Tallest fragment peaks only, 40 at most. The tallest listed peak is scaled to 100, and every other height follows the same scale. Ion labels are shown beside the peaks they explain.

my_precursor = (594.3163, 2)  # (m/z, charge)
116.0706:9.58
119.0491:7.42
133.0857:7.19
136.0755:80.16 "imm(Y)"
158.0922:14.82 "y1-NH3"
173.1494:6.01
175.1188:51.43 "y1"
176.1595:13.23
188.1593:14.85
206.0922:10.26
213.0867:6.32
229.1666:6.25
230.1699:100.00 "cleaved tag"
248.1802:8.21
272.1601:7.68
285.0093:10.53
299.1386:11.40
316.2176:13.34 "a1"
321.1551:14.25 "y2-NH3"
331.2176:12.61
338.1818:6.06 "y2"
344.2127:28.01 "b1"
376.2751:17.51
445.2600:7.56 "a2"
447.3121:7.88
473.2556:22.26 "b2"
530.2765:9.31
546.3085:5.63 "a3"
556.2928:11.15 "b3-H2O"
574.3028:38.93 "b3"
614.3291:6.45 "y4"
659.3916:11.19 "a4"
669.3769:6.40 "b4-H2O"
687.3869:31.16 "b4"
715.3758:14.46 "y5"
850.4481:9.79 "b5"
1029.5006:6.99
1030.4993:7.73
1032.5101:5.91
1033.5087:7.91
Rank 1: [+229.1629]-NETLYYR - confident
PTMs: a TMT 6/10/11-plex tag on the N-terminus; Formula: C51[13C]4H83N12[15N]O16; Theoretical neutral mass: 1186.6185 Da; Bond coverage: 6 of 6; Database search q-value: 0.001; Measured neutral mass: 1186.618 Da; Order not fixed by the main ion series: none

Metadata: Enzymatic digestion was performed using trypsin. Instrument and fragmentation method: Q Exactive, HCD.